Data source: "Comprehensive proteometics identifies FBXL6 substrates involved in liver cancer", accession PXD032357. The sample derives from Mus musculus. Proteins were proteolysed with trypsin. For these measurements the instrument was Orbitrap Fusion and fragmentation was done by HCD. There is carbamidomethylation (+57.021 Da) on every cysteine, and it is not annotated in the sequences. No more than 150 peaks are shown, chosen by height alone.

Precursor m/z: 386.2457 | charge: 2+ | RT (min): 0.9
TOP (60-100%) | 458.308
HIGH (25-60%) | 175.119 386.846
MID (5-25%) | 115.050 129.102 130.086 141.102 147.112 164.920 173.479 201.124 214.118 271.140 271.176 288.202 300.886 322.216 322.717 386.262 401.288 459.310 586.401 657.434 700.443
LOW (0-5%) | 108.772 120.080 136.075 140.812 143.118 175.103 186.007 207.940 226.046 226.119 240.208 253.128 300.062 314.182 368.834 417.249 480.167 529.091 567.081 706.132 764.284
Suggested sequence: NAKVALR (0.80); alternatively ANKVLAR (0.15)
Neutral mass: 770.477 Da
Identified fragments (best match): 458.308 y4, 175.119 y1, 459.310 y4 M+1, 271.176 y2-NH3, 288.202 y2, 657.434 y6, 586.401 y5, 314.182 b3